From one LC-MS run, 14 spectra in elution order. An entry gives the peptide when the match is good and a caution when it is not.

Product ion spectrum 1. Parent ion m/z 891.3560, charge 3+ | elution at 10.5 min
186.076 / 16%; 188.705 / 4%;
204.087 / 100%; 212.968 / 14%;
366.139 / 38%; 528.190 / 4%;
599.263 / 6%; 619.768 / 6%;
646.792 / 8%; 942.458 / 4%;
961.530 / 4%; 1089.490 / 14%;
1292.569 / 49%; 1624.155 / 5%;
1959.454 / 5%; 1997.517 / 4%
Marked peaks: no assignments
Peptide call: no confident match

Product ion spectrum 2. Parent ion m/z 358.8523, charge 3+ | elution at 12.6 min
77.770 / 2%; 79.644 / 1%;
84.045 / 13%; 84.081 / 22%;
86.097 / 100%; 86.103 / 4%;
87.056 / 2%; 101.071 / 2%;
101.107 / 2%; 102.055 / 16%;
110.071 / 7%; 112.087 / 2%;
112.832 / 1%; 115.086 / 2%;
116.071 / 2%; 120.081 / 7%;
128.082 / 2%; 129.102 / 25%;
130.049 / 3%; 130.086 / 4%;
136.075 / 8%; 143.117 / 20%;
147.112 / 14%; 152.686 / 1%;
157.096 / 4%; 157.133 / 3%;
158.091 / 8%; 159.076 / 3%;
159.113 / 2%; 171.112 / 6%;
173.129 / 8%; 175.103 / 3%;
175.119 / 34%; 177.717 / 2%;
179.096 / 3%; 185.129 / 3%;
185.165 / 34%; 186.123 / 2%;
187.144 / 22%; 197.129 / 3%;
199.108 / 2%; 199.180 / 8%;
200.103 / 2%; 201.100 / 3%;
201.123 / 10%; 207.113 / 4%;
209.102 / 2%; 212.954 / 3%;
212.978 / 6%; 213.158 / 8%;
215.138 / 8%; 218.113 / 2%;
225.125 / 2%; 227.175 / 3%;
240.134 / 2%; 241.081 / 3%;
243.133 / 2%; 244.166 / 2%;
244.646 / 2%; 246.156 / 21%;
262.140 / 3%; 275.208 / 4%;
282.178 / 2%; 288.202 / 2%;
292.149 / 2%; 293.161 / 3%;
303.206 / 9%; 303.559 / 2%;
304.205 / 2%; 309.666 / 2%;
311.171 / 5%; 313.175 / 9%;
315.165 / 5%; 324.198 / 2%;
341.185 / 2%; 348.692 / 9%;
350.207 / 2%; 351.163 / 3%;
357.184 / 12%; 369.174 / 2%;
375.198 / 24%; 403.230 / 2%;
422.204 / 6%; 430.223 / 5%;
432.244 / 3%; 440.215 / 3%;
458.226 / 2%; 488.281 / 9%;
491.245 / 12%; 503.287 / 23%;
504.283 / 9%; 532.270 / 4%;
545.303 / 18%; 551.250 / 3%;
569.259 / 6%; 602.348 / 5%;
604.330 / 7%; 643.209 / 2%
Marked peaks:
84.045  imm. E-H2O
84.081  imm. K-NH3
86.097  imm. L/I
101.107  imm. K
102.055  a1
112.087  imm. R-NH3
158.091  y1-NH3
175.119  y1
179.096  y3-H2O++
240.134  b2-H2O
244.646  y4++
246.156  y2
311.171  b3-H2O
357.184  y3-H2O
375.198  y3
440.215  b4-H2O
458.226  b4
488.281  y4
569.259  b5-H2O
Peptide call: EKAEELEAR
Chance of being right: 85%
Precursor mass error: -0.2 ppm
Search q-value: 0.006

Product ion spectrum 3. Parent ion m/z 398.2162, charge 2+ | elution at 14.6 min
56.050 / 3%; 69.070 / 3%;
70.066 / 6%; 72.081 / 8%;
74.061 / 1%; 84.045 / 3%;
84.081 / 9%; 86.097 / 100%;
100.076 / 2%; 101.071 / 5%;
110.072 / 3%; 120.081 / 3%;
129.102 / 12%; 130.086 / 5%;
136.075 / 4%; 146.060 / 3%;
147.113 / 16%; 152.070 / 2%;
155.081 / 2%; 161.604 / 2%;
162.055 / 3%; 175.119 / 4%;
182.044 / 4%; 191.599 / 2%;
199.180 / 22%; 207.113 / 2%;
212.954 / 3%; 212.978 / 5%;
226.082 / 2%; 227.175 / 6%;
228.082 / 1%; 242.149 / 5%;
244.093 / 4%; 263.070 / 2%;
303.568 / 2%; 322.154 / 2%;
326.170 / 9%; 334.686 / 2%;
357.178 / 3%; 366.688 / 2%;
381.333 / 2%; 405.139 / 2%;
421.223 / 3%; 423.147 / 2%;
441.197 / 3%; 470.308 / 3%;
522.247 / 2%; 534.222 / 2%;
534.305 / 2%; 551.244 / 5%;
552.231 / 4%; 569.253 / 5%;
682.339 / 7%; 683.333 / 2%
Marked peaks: no assignments
Peptide call: unidentified

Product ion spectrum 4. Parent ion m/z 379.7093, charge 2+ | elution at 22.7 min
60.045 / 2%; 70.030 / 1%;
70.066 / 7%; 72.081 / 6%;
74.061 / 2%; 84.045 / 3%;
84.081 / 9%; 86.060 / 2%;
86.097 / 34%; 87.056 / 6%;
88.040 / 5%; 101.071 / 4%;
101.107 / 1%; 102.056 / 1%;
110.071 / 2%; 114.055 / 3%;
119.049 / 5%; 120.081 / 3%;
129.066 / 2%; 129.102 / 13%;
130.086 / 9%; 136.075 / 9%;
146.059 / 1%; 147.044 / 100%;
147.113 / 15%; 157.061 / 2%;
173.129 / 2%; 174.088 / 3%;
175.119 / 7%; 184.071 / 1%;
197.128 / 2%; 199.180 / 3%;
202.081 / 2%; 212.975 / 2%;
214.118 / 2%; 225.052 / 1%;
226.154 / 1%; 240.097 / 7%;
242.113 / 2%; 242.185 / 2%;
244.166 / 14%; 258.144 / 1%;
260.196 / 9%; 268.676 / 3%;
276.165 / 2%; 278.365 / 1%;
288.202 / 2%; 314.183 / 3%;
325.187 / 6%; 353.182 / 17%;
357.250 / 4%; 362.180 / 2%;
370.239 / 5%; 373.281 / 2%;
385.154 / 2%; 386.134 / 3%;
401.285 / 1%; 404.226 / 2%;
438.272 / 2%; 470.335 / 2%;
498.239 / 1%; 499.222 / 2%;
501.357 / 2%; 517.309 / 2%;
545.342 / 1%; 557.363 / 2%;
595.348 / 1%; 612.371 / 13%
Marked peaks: no assignments
Peptide call: not identified

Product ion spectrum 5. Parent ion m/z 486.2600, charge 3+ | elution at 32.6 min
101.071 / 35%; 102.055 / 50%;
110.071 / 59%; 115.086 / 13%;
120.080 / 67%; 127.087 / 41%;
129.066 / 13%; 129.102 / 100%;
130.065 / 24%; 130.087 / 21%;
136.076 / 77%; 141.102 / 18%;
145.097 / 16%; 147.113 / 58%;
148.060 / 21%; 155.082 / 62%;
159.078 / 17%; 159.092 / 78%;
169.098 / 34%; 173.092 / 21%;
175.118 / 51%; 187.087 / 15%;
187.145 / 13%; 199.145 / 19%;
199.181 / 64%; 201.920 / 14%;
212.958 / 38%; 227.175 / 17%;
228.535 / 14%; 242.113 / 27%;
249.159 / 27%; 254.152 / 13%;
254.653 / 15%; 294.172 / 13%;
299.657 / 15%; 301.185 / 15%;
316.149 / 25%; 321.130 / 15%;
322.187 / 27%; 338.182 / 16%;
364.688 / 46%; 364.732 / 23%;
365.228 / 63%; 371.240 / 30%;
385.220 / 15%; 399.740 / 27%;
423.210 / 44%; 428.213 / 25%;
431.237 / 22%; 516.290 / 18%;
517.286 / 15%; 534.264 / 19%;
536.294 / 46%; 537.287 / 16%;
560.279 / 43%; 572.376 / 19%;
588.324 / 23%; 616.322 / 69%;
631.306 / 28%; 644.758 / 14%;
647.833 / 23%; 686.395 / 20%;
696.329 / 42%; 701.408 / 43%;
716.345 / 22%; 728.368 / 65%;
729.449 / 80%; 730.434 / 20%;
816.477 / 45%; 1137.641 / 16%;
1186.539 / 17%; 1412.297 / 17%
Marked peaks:
102.055  imm. E
120.080  imm. F
175.118  y1
299.657  b6-H2O++
364.688  y7++
431.237  y4
560.279  y5
588.324  a6
616.322  b6
728.368  y7
Peptide call: RFPGSALPAEAANR
Chance of being right: 90%
Precursor mass error: -0.1 ppm
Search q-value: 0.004

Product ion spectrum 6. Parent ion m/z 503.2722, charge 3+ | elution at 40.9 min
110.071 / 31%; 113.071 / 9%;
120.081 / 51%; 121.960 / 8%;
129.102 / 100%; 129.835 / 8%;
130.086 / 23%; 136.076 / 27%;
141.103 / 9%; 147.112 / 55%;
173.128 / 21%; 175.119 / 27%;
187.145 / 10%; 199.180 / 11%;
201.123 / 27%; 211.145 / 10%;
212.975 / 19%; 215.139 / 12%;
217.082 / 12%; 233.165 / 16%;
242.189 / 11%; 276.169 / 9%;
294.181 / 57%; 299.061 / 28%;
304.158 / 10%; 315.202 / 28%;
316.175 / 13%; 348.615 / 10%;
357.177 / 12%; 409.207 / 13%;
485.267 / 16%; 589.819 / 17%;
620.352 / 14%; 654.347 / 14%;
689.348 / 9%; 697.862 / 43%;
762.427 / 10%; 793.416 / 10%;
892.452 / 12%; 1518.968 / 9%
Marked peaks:
120.081  imm. F
129.102  y1-H2O
130.086  y1-NH3
147.112  y1
173.128  a2
201.123  b2
276.169  y2-H2O
294.181  y2
409.207  y3
589.819  y10++
654.347  y11++
689.348  y12-NH3++
697.862  y12++
Peptide call: ISESAKQELIDFK
Chance of being right: 95%
Precursor mass error: +1.2 ppm
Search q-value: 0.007

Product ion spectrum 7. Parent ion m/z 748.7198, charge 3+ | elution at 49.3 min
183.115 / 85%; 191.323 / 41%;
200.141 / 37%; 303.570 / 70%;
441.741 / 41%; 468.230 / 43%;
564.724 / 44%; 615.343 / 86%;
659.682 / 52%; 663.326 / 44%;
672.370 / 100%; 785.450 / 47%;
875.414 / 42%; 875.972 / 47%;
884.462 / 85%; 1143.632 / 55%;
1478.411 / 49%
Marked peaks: no assignments
Peptide call: unassigned

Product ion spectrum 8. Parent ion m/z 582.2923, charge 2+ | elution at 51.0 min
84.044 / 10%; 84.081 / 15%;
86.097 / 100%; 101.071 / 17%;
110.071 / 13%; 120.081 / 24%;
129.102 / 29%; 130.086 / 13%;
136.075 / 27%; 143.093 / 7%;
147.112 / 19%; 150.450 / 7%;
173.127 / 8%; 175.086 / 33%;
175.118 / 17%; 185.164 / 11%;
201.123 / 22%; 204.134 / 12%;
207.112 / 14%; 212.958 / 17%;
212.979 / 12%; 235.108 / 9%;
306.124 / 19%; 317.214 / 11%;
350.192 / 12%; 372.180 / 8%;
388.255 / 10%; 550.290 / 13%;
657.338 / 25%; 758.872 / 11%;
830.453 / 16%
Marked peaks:
84.044  imm. E-H2O
84.081  imm. K-NH3
86.097  imm. L/I
129.102  y1-H2O
130.086  y1-NH3
147.112  y1
204.134  y2
306.124  a2
317.214  y3
388.255  y4
550.290  prec-CH4SO++
830.453  y8
Peptide call: M[+15.9949]WEEAIALGK
Chance of being right: 90%
Precursor mass error: +0.7 ppm
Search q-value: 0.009

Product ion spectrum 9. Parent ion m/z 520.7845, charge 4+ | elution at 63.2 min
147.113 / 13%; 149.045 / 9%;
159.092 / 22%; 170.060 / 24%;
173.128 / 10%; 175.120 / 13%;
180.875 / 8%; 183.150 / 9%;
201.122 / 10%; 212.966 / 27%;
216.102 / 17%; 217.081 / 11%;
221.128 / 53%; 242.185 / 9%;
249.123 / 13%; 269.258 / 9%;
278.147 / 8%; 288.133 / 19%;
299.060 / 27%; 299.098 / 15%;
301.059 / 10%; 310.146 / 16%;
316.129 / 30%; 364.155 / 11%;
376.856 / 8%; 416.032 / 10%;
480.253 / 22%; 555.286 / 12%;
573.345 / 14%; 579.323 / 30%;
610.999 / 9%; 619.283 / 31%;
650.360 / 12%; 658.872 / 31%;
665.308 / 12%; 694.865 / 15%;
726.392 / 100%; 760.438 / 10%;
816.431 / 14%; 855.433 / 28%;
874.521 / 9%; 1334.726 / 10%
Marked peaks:
147.113  y1
173.128  a2
201.122  b2
242.185  y2-H2O
573.345  y10++
650.360  y12-NH3++
658.872  y12++
665.308  b6
816.431  y15++
874.521  y7
Peptide call: VTTFTDVGNSLAHVQHLLK
Chance of being right: 90%
Precursor mass error: -1.1 ppm
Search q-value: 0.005

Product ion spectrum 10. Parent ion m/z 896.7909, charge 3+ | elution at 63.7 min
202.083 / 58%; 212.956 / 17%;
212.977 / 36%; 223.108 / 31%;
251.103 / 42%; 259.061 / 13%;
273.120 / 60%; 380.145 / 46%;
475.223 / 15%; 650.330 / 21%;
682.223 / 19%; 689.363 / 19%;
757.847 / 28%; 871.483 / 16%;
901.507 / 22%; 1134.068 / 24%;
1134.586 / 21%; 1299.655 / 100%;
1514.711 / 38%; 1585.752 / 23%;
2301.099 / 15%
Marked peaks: no assignments
Peptide call: no peptide assigned

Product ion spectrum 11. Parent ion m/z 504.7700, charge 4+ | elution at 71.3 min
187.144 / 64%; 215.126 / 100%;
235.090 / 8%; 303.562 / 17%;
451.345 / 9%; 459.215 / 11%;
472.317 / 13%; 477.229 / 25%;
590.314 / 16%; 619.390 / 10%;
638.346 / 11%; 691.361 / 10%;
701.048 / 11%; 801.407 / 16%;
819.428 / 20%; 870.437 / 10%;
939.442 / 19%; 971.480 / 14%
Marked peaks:
187.144  a2
459.215  b4
477.229  y4
590.314  y5
691.361  y6
801.407  y8-H2O
819.428  y8
971.480  b8
Peptide call: TIEDLRDQILGATIENSK
Chance of being right: 90%
Precursor mass error: -1.3 ppm
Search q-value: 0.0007

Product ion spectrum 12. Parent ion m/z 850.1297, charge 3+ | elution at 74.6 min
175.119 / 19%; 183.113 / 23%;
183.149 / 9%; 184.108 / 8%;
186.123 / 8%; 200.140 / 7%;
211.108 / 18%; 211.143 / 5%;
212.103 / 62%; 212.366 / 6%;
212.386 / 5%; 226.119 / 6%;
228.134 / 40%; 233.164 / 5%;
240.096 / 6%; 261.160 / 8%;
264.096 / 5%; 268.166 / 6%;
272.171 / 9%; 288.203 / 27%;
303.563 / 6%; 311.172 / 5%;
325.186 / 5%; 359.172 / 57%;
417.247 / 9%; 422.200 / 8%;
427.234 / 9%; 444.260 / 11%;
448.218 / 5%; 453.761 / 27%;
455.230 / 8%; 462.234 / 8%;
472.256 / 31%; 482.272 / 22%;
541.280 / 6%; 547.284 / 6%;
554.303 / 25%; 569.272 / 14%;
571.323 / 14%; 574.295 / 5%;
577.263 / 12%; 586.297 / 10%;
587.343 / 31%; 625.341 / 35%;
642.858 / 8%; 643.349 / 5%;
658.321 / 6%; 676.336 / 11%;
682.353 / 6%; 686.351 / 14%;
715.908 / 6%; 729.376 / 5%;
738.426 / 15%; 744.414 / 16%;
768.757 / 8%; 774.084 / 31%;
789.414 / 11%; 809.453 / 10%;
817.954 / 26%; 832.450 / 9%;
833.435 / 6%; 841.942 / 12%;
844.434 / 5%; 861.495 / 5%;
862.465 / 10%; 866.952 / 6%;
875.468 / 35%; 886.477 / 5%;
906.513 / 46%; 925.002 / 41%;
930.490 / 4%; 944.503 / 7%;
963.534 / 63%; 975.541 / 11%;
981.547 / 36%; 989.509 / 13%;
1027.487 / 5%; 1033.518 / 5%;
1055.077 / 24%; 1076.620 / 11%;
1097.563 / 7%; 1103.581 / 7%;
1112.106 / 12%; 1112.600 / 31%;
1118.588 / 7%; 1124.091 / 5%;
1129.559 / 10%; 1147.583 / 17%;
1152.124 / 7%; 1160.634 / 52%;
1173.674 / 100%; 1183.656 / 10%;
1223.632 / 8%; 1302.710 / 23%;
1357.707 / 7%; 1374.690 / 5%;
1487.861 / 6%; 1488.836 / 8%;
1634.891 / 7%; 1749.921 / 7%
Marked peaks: no assignments
Peptide call: unknown
Several fragments fit a peptide of similar m/z: LNPNFLVDFGKEPLGPALAHELR [z=3] - y1 175.119, b2 228.134, y2 288.203, b3 325.186, y3 417.247, y4 554.303, b5 586.297, y5 625.341, y6 738.426, y8 906.513, y9 963.534, y10 1076.620, y11 1173.674, y12 1302.710, y15 1634.891, y16 1749.921

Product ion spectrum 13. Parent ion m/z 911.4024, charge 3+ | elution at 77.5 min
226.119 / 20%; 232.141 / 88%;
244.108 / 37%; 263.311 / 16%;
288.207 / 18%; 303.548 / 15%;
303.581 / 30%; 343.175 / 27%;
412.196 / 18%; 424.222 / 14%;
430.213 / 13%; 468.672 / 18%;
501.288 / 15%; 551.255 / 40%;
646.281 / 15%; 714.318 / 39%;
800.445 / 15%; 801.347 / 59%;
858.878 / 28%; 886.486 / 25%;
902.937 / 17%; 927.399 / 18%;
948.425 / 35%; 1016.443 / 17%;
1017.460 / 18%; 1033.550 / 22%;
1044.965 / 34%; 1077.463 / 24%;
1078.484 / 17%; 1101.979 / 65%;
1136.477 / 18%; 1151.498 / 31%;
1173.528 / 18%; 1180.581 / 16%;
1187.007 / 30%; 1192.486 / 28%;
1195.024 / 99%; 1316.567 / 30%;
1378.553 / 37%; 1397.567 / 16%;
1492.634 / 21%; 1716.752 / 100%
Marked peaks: no assignments
Peptide call: unassigned

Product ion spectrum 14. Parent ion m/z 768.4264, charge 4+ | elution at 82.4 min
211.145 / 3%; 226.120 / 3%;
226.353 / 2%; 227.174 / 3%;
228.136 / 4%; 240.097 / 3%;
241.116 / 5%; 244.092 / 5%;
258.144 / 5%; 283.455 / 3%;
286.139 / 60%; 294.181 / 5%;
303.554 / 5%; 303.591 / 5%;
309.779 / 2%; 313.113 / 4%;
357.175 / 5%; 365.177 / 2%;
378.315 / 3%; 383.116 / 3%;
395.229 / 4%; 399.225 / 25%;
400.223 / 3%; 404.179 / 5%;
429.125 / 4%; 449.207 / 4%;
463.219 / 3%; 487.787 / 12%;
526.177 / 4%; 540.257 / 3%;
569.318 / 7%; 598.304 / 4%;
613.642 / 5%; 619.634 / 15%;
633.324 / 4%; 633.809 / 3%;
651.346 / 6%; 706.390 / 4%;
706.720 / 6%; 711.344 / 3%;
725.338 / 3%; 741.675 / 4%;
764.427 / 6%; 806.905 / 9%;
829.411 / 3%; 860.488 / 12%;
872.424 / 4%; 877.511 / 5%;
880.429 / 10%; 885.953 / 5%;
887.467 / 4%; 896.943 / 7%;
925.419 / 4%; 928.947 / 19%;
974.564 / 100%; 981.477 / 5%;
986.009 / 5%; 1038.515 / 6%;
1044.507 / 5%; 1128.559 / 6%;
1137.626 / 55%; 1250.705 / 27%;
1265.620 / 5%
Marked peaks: no assignments
Peptide call: none found
Several fragments fit a peptide of similar m/z: DAVIYPILVEFTR [z=2] - b3 286.139, b4 399.225, y5 651.346, y6 764.427, y7 877.511, y8 974.564, y9 1137.626

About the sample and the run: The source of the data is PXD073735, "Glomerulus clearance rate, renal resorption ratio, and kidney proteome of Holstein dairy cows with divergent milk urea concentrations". The specimen is from Bos taurus. Enzyme: trypsin. The instrument was Q Exactive HF.